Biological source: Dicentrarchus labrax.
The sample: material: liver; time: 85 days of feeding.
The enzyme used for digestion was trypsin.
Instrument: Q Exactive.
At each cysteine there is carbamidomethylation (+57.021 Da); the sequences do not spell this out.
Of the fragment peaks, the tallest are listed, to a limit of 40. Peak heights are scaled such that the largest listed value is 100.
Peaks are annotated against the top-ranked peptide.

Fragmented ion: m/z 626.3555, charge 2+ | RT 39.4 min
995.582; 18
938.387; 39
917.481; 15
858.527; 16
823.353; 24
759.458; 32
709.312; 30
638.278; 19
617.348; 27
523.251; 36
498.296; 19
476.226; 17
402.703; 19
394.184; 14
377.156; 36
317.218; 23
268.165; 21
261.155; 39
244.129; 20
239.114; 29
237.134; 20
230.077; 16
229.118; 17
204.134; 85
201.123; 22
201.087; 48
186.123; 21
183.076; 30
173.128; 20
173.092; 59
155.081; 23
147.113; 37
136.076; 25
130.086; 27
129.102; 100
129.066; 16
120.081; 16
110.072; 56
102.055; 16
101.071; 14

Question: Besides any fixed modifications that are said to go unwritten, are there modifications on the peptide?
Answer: None to report.

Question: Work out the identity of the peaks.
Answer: y1+ +K 147.11, y2+ +G 204.13, y3+ +I 317.22, y7+ 759.46, y8+ +V 858.53, y9+ +H 995.58, y9++ 498.30, b3+ +QQH 394.18, y1-H2O+ 129.10, y1-NH3+ 130.09, y2-H2O+ 186.12, b2-H2O+ 239.11, b3-NH3+ 377.16, b4-NH3+ 476.23, b7-H2O++ 402.70, b8-H2O+ 917.48, a1+ 101.07, p-H2O++ 617.35, int. VE-CO 201.12, int. VE 229.12, int. HV 237.13, imm E 102.06, imm H 110.07

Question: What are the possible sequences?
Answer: {"QQHVVETLIGK": 0.99}

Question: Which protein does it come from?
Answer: T-complex protein 1 subunit epsilon (A0A8C4HYI5), residues 529 to 539; the same sequence is also encoded elsewhere (other genes: 3).

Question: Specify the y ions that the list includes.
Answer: y1, y2, y3, y7, y8 and y9.

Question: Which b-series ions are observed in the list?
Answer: b3.